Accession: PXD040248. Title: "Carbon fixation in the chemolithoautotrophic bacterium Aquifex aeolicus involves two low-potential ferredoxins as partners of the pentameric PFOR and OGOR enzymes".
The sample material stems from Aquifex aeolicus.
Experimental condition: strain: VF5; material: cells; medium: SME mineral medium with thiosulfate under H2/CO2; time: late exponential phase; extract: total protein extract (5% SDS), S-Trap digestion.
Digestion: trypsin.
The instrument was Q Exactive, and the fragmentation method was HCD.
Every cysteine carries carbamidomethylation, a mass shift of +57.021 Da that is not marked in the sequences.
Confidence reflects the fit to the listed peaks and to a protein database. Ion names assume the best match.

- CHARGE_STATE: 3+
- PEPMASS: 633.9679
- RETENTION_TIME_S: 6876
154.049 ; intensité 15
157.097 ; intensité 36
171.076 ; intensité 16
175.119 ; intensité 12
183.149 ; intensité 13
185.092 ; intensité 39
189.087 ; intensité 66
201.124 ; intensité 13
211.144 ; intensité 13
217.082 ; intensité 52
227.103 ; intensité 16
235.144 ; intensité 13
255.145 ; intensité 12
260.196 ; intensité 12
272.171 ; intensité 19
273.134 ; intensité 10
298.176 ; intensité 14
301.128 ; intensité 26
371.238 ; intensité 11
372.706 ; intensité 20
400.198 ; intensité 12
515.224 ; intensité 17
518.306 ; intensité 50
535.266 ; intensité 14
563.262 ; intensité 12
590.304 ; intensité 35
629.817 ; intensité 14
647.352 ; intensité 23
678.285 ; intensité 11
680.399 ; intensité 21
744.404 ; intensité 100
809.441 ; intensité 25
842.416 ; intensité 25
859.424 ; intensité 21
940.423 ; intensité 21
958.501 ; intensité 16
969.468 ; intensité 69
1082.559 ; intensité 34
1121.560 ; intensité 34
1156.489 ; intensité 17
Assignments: y1 (175.12); a2 (189.09); b2 (217.08); int(PE) (227.10); y2-NH3 (255.15); y2 (272.17); int(YH-CO) (273.13); int(YH) (301.13); y3 (371.24); y6²⁺ (372.71); int(VYH) (400.20); int(HYVD) (515.22); y4 (518.31); int(YVYH) (563.26); y10²⁺ (629.82); y5 (647.35); y6 (744.40); y13²⁺ (842.42); y7 (859.42); y8 (958.50); y9 (1121.56); b9 (1156.49)
Interpretation: SEYVYHYVDPEFVPR
Confidence: near certain, 99%
PTMs: none
Formula: C90H122N20O26
Theoretical neutral mass: 1898.8839 Da
Share of listed intensity explained: 59%
Cleavages seen: 11 of 14
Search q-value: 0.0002
From protein: Aconitate hydratase A (aco, O67656)
Organism: Aquifex aeolicus
Measured neutral mass: 1898.882 Da
Order not fixed by the main ion series: S1-E2, Y3-Y5